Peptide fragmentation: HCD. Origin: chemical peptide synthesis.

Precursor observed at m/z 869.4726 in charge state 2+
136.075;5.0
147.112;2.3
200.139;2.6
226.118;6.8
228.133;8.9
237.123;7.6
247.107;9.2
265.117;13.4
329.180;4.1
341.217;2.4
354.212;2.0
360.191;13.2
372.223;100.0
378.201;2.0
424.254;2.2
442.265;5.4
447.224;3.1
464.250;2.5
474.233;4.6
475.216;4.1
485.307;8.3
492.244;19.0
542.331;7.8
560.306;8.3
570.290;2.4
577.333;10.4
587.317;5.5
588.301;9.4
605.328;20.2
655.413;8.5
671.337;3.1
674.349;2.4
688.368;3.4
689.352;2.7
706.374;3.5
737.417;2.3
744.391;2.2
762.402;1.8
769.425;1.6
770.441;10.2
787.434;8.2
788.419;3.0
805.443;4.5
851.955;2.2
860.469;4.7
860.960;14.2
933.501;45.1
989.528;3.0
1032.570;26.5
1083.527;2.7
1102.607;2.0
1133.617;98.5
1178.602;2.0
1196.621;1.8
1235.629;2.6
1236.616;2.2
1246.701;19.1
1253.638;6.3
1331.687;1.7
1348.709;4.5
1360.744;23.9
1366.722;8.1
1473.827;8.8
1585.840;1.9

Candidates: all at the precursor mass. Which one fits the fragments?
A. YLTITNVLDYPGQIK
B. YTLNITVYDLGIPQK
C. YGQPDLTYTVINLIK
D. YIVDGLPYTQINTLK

Final answer: B, YTLNITVYDLGIPQK. Matched b and y ion counts: 9 for A, 23 for B, 1 for C and 1 for D.

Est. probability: 0.99
Peaks accounted for: y1 +K at 147.11, y3 +PQ at 372.22, y4 +I at 485.31, y5 +G at 542.33, y6 +L at 655.41, y7 +D at 770.44, y8 +Y at 933.50, y9 +V at 1032.57, y10 +T at 1133.62, y11 +I at 1246.70, y12 +N at 1360.74, y13 +L at 1473.83, y13++ at 737.42, b2 +YT at 265.12, b3 +L at 378.20, b4 +N at 492.24, b5 +I at 605.33, b6 +T at 706.37, b7 +V at 805.44, b9 +YD at 1083.53, b10 +L at 1196.62, b11 +G at 1253.64, b12 +I at 1366.72, y3-H2O at 354.21, b2-H2O at 247.11, b3-H2O at 360.19, b4-H2O at 474.23, b4-NH3 at 475.22, b5-H2O at 587.32, b5-NH3 at 588.30, b6-H2O at 688.37, b6-NH3 at 689.35, b7-H2O at 787.43, b7-NH3 at 788.42, b10-H2O at 1178.60, b11-H2O at 1235.63, b11-NH3 at 1236.62, b12-H2O at 1348.71, a2 at 237.12, a4 at 464.25, a5 at 577.33, precursor-H2O++ at 860.47, precursor-NH3++ at 860.96, int LN-CO at 200.14, int PQ at 226.12, int LN at 228.13, int TLN at 329.18, int LNI at 341.22, int TLNI at 442.27, imm. Y at 136.08